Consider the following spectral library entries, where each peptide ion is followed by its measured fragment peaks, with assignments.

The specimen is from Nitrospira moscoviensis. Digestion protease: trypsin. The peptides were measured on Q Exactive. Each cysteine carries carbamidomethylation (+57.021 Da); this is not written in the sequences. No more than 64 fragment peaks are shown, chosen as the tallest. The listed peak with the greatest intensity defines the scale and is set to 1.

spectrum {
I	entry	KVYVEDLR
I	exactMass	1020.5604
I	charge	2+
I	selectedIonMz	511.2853
Mass	Relative intensity	label
129.102	1.000
84.081	0.922	Imm-K-NH3
288.202	0.739	y(2)
86.097	0.343	Imm-L/I
794.392	0.329	y(6)
305.704	0.318
72.458	0.317
175.118	0.298	y(1)
215.138	0.233
610.400	0.228
893.456	0.208	y(7)
72.463	0.193
183.148	0.190
101.107	0.159	a(1)
136.075	0.154	Imm-Y
72.466	0.150
72.081	0.148	Imm-V
778.485	0.146
929.392	0.128
153.583	0.116
470.335	0.116
631.333	0.115	y(5)
147.112	0.111
92.907	0.109
599.021	0.103
581.804	0.099
235.145	0.095
171.982	0.095
907.952	0.093
169.096	0.087
120.080	0.080
147.945	0.080
167.081	0.077
104.668	0.071
}
Probability correct: 99%

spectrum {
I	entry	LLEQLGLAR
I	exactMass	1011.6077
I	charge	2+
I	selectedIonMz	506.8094
Mass	Relative intensity	label
86.097	1.000	Imm-L/I
120.080	0.746
199.180	0.494	a(2)
786.442	0.201	y(7)
169.096	0.175
72.081	0.169
416.260	0.167	y(4)
175.118	0.148	y(1)
227.174	0.147	b(2)
141.102	0.132
169.133	0.124
529.344	0.122	y(5)
130.065	0.115
72.459	0.112
204.076	0.109
517.310	0.109
632.331	0.107
129.102	0.099
404.225	0.099
419.993	0.092
197.128	0.087
84.081	0.081
244.164	0.081
147.112	0.079
351.144	0.075
333.186	0.074
167.054	0.070
165.101	0.069
420.990	0.069
657.397	0.066	y(6)
170.060	0.064
743.495	0.060
84.045	0.056	Imm-E-H2O
110.071	0.053
253.091	0.052
458.230	0.051
218.149	0.049
72.463	0.048
232.140	0.046
842.561	0.044
258.107	0.044
102.055	0.043	Imm-E
91.058	0.042
72.467	0.041
240.097	0.040
418.996	0.040
185.092	0.040
136.075	0.039
213.086	0.039
316.159	0.038
355.159	0.038
381.252	0.034
130.086	0.034
900.528	0.034
246.156	0.034	y(2)
175.087	0.034
74.060	0.034
112.087	0.032	Imm-R-NH3
158.092	0.031	y(1)-NH3
301.059	0.029
353.179	0.029
209.044	0.028
173.091	0.028
215.114	0.028
}
Probability correct: 99%

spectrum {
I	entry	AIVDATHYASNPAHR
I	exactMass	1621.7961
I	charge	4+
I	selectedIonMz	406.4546
Mass	Relative intensity	label
157.133	1.000	a(2)
129.102	0.429
600.380	0.418
480.267	0.391	y(4)
175.118	0.353	y(1)
501.313	0.349
915.436	0.295	y(8)
714.422	0.278
214.117	0.271
147.112	0.248
120.080	0.237
185.128	0.222	b(2)
312.176	0.220	y(2)
240.637	0.215	y(4)(2+)
388.228	0.214
169.097	0.202
186.122	0.194
185.164	0.180
383.213	0.177	y(3)
218.148	0.174
432.281	0.169
319.196	0.164
752.382	0.163	y(7)
223.062	0.161
215.101	0.138
239.113	0.124
425.178	0.122	int DATH
688.331	0.120
130.085	0.120
681.344	0.118	y(6)
244.164	0.112
136.074	0.110	Imm-Y
187.107	0.099
197.091	0.094
268.164	0.090
301.129	0.089
526.750	0.089	y(9)(2+)
310.149	0.089	int ATH
306.671	0.083
594.314	0.077	y(5)
920.484	0.074
697.397	0.074
588.238	0.073
153.585	0.071
273.133	0.067
531.351	0.064
553.294	0.064	b(6)-H2O
579.291	0.063
414.273	0.062
254.888	0.060
735.348	0.055	y(7)-NH3
393.197	0.054
397.183	0.052
299.062	0.052
557.294	0.052
566.291	0.051
141.101	0.051
219.148	0.050
666.317	0.048
207.111	0.047
518.236	0.046	y(9)-NH3(2+)
381.250	0.045
371.206	0.044
1104.443	0.044
}
Probability correct: 99%

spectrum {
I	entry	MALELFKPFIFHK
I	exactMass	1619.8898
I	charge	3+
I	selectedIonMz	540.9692
Mass	Relative intensity	label
129.102	1.000	y(1)-H2O
175.089	0.645	a(2)
120.080	0.501	Imm-F
788.446	0.449	y(6)
358.211	0.361	int PFI
243.133	0.358
175.118	0.348
612.364	0.339
203.084	0.299	b(2)
130.068	0.278
326.197	0.270
211.143	0.267
215.138	0.242
301.059	0.242
157.132	0.227
185.127	0.207
216.122	0.206	y(3)(2+)
282.180	0.203
183.148	0.191
159.090	0.187
284.171	0.182	y(2)
130.085	0.170	y(1)-NH3
356.218	0.166	int LEL
147.112	0.158	y(1)
377.223	0.154
285.133	0.141
201.122	0.141
233.163	0.141
276.170	0.141
579.325	0.140
136.075	0.137
266.161	0.136	y(2)-H2O
314.169	0.136	int ALE
753.438	0.135
245.127	0.135
183.112	0.130
302.058	0.124
736.411	0.121	y(12)-H2O(2+)
754.954	0.109
303.056	0.102
431.239	0.101	y(3)
455.683	0.097
917.541	0.087
735.430	0.087
633.372	0.081
507.298	0.080
187.107	0.078
173.127	0.077
836.160	0.075
661.897	0.075
694.342	0.073
1063.599	0.073	y(8)
300.060	0.072
1593.011	0.069
117.582	0.069
693.405	0.068
889.925	0.067
615.075	0.066
167.055	0.065
509.269	0.063
863.231	0.063
129.093	0.062
505.278	0.062	int PFIF
1018.129	0.062
}
Probability correct: 99%

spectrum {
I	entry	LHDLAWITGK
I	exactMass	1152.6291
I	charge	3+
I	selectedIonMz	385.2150
Mass	Relative intensity	label
225.042	1.000
159.091	0.911	Imm-W
86.097	0.893	Imm-L/I
239.093	0.762
305.181	0.644	y(3)
366.176	0.515	b(3)
204.133	0.513	y(2)
257.246	0.428
129.102	0.378	y(1)-H2O
251.149	0.332	b(2)
167.055	0.322
147.112	0.310	y(1)
418.265	0.291	y(4)
84.081	0.268	Imm-K-NH3
110.071	0.257	Imm-H
299.061	0.242
295.102	0.223
130.065	0.214
550.297	0.198	b(5)
130.086	0.197	y(1)-NH3
133.086	0.180
187.086	0.167
170.059	0.162
437.213	0.160	int HDLA
91.058	0.156
221.084	0.155
479.259	0.153	b(4)
253.092	0.152	int HD
351.200	0.146
227.022	0.127
310.895	0.126
186.123	0.121	y(2)-H2O
367.067	0.114
103.039	0.107
394.170	0.107
143.094	0.093
313.111	0.089
132.081	0.086
175.118	0.084
348.166	0.079	b(3)-H2O
294.163	0.073	y(5)-NH3(2+)
234.124	0.072
273.027	0.071
159.078	0.069
102.092	0.067
301.029	0.067
451.267	0.066	a(4)
117.593	0.064
169.075	0.063
300.060	0.062
123.117	0.062
187.144	0.058
334.729	0.053
522.293	0.051
202.106	0.051
99.080	0.049
312.876	0.048
281.088	0.048
157.086	0.048
98.984	0.046
89.060	0.046
245.138	0.045
143.057	0.045
92.914	0.044
}
Probability correct: 99%